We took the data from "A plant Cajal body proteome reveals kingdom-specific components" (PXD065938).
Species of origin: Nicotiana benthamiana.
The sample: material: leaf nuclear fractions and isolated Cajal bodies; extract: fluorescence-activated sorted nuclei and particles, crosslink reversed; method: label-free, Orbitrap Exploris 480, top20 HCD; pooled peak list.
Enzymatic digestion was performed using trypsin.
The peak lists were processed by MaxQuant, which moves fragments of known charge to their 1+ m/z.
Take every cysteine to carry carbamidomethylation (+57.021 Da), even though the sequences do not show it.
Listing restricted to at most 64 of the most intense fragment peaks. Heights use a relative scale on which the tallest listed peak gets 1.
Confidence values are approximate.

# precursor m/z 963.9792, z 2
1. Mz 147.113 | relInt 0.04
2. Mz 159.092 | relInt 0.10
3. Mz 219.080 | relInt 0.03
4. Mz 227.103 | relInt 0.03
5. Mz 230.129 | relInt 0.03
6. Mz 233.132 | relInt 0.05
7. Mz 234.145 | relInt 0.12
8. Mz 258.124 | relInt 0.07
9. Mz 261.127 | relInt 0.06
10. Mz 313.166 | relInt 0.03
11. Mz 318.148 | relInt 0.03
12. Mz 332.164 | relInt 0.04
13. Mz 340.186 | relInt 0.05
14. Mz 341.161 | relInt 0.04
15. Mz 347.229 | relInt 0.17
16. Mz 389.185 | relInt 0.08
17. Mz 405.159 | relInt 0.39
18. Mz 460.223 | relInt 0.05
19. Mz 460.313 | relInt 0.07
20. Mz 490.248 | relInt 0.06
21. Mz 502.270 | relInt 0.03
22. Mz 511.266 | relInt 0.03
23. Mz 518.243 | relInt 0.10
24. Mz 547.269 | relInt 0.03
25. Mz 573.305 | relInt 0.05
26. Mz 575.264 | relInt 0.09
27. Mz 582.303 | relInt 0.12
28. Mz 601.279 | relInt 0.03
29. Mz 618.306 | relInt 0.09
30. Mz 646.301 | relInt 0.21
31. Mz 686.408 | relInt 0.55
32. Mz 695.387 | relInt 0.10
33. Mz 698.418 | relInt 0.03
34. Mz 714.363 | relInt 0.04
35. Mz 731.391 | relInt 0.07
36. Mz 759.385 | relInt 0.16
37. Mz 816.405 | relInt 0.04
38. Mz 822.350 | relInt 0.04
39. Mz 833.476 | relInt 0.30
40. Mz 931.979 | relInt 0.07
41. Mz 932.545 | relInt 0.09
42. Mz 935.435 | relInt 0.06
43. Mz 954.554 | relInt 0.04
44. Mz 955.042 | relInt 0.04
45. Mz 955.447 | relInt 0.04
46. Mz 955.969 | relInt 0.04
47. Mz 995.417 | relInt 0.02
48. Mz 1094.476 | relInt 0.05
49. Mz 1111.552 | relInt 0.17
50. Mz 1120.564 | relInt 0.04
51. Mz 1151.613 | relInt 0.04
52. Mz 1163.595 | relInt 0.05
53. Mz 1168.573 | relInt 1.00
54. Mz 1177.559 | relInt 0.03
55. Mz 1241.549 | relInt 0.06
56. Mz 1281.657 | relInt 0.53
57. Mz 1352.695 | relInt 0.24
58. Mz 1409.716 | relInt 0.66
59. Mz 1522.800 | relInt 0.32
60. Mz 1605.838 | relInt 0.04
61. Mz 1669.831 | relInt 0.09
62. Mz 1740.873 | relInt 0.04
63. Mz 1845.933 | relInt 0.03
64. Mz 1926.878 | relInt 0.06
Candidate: CPFIGALFPFLGEESSR
Match confidence: likely, 65%
Other contenders: CPFIAGLFPFLGEESSR [unlikely, 10%]
Observed mass: 1925.944 Da
Assignments (top candidate): 405.159 b3 | 460.223 y4-H2O | 490.248 a4 | 518.243 b4 | 547.269 a5 | 575.264 b5 | 618.306 a6 | 646.301 b6 | 731.391 a7 | 759.385 b7 | 955.447 precursor-NH3^2 | 1168.573 y10 | 1281.657 y11 | 1352.695 y12 | 1409.716 y13 | 1522.800 y14 | 1669.831 y15